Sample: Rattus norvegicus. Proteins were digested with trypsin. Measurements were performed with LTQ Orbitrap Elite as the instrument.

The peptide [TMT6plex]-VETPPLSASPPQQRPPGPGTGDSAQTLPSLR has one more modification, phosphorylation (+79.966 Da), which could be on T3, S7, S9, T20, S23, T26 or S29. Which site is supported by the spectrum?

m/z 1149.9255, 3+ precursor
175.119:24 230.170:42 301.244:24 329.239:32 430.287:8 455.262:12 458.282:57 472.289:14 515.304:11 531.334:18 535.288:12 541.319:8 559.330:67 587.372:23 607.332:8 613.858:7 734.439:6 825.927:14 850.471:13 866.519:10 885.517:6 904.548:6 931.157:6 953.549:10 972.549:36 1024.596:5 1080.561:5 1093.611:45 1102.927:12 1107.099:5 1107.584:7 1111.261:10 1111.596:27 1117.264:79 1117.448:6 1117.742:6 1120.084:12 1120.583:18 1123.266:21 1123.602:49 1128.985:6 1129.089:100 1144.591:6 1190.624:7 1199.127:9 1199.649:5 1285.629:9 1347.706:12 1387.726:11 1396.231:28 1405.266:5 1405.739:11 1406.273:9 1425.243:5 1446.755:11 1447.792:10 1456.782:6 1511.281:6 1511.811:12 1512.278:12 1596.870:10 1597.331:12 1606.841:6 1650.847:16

The signal assigned to b7+ at 953.549 and b8+ at 1024.596 is compatible with S9 and not with S7. The ions b3+ at 559.330, b6+ at 866.519 and b7+ at 953.549 fit S9 and not T3. The evidence from y17++ at 825.927, y22++ at 1129.089 and y17+ at 1650.847 fits S9 and not T20. The modified site is S9, giving [TMT6plex]-VETPPLSAS[Phospho]PPQQRPPGPGTGDSAQTLPSLR.

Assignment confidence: confident
Assigned peaks: {"1129.089": "y22++", "1117.264": "precursor-H3PO4+++", "559.330": "b3+", "458.282": "b2+", "1093.611": "b9-H3PO4+", "230.170": "tag ion", "972.549": "y9+", "329.239": "b1+", "1396.231": "y28-H3PO4++", "301.244": "a1+", "175.119": "y1+", "531.334": "a3+", "1120.583": "y22-NH3++", "1650.847": "y17+", "825.927": "y17++", "472.289": "y4+", "850.471": "b14-H3PO4++", "455.262": "y4-NH3+", "1120.084": "y22-H2O++", "535.288": "y10-H2O++", "1347.706": "y27-H3PO4++", "1446.755": "y29-H3PO4++", "866.519": "b6+", "953.549": "b7+", "1285.629": "y13-NH3+", "1199.127": "y24-H3PO4++", "541.319": "b3-H2O+", "430.287": "a2+", "607.332": "int. PPQQR", "1511.281": "y30-H3PO4++", "1144.591": "y11+", "885.517": "y8+", "1024.596": "b8+", "1080.561": "y21++"}